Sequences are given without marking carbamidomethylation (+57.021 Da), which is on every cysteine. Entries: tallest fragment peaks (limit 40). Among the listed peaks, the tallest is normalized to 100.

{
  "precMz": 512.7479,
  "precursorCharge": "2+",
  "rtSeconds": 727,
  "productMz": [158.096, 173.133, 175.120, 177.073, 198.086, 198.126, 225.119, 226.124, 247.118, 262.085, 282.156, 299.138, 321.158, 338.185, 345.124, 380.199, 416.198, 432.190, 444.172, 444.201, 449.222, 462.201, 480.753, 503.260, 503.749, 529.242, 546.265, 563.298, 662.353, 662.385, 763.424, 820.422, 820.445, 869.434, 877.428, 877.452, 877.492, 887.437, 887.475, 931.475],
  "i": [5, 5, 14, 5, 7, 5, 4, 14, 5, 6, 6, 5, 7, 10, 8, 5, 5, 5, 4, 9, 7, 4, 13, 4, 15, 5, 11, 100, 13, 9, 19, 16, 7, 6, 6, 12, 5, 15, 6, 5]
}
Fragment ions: 175.120: y1, 338.185: y2, 563.298: y4, 282.156: y4(2+), 662.353: y5, 763.424: y6, 820.422: y7, 877.452: y8, 262.085: b3, 462.201: b5, 321.158: y2-17, 449.222: y3-17, 546.265: y4-17, 198.086: b3-64, 299.138: b4-64, 345.124: b4-18, 177.073: a2, 480.753: prec-64(2+), 503.749: prec-18(2+)
Plausible peptides:
#1 M[+15.9949]GGTVPQYR, 0.99
Modifications: oxidation on M1
Formula: C43H69N13O14S
Theoretical neutral mass: 1023.4808 Da
Matched intensity: 68%
From protein: Glycine N-acyltransferase (Glyat, Q5PQT3)

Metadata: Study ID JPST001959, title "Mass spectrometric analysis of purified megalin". This sample is of Rattus rattus origin. Recorded for this sample: extract: purified megalin with co-purified proteins. Proteins were proteolysed with trypsin. The instrument used was TripleTOF 5600.